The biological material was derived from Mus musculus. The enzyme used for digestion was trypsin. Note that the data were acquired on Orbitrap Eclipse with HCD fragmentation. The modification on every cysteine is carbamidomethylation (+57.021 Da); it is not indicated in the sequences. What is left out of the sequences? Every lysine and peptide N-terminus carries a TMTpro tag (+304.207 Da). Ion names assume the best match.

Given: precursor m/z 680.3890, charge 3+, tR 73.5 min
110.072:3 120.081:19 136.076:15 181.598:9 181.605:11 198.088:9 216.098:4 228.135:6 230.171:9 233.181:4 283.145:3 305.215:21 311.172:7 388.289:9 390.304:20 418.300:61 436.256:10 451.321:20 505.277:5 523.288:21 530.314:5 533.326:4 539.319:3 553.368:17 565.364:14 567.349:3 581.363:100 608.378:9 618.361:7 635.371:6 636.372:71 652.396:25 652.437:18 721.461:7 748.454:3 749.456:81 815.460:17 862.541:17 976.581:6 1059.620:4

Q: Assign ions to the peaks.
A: {"451.321": "y1 +K", "565.364": "y2 +N", "652.396": "y3 +S", "815.460": "y4 +Y", "436.256": "b1 +M", "523.288": "b2 +S", "636.372": "b3 +L", "749.456": "b4 +I", "862.541": "b5 +I", "976.581": "b6 +N", "635.371": "y3-NH3", "505.277": "b2-H2O", "618.361": "b3-H2O", "1059.620": "b7-H2O", "608.378": "a3", "721.461": "a4", "198.088": "int(NT-H2O)", "216.098": "int(NT)", "228.135": "int(IN)", "120.081": "imm(F)", "136.076": "imm(Y)", "305.215": "tag ion"}

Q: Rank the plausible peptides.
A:
#1 MSLIINTFYSNK, probability 0.99

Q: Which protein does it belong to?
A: Heat shock protein HSP 90-alpha (Hsp90aa1, P07901), residues 30 to 41; it is shared, with other genes numbering 1.